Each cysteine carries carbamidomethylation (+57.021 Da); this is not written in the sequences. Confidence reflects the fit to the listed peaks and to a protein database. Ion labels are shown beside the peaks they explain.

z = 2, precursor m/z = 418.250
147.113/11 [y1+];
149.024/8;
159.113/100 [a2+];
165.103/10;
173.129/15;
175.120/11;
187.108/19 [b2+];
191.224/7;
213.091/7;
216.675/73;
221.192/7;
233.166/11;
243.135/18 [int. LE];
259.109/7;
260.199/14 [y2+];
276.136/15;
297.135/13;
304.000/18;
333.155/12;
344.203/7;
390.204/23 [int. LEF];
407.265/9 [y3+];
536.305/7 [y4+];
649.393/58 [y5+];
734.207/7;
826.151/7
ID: SVLEFIK
Chance of being right: 99%
PTMs: none
Molecular formula: C40H66N8O11
Calculated monoisotopic mass: 834.4851 Da
Bond coverage: 5 of 6
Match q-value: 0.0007

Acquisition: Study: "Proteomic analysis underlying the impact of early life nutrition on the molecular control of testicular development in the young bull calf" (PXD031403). Biological source: Bos taurus. Protease used: trypsin. The measurements used Q Exactive as the mass spectrometer and HCD for fragmentation.